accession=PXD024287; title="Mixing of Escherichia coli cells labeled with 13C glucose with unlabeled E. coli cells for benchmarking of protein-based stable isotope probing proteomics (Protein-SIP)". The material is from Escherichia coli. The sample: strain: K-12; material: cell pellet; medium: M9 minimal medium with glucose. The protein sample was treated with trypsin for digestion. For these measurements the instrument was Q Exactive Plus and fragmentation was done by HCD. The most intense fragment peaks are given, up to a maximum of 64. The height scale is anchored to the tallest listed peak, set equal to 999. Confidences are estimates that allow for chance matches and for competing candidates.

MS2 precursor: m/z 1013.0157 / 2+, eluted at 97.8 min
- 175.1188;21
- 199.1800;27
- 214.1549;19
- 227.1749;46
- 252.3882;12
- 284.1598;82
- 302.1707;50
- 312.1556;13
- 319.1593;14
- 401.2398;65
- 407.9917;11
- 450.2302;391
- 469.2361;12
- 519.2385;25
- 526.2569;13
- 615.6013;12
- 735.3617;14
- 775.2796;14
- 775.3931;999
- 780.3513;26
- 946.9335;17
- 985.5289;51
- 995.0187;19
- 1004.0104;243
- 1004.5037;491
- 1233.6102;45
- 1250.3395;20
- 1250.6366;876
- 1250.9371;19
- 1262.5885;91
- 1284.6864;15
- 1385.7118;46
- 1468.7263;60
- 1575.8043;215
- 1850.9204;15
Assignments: none
Top hit: no reliable match
Neutral mass: 2024.017 Da